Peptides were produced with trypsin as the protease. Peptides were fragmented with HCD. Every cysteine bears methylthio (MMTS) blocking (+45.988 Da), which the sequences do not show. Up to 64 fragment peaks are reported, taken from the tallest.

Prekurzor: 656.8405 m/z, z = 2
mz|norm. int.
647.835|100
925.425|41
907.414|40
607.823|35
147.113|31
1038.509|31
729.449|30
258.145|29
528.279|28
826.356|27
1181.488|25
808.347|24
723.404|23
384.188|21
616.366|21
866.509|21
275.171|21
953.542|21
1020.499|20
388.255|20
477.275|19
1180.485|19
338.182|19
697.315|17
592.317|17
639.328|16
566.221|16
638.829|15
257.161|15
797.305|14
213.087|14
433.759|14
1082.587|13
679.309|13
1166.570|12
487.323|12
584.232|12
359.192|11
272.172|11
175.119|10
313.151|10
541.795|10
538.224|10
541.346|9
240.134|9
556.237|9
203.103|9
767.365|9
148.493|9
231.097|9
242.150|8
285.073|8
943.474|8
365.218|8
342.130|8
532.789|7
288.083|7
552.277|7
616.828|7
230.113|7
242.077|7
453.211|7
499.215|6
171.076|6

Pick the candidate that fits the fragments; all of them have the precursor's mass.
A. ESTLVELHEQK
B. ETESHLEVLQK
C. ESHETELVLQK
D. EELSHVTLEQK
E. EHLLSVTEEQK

B, sequence ETESHLEVLQK. How many b and y ions match? 5 for A, 20 for B, 11 for C, 5 for D and 5 for E.

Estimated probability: 99%
Annotation: 647.835 = parent-H2O²⁺ | 925.425 = b8 | 907.414 = b8-H2O | 147.113 = y1 | 1038.509 = b9 | 729.449 = y6 | 258.145 = y2-NH3 | 826.356 = b7 | 808.347 = b7-H2O | 616.366 = y5 | 866.509 = y7 | 275.171 = y2 | 953.542 = y8 | 1020.499 = b9-H2O | 388.255 = y3 | 477.275 = y8²⁺ | 338.182 = int. SHL | 697.315 = b6 | 592.317 = y10²⁺ | 566.221 = b5-H2O | 257.161 = y2-H2O | 213.087 = b2-H2O | 433.759 = y7²⁺ | 1082.587 = y9 | 679.309 = b6-H2O | 1166.570 = b10 | 487.323 = y4 | 584.232 = b5 | 541.795 = y9²⁺ | 556.237 = a5 | 203.103 = a2 | 231.097 = b2 | 242.150 = int. LQ | 342.130 = b3-H2O | 532.789 = y9-H2O²⁺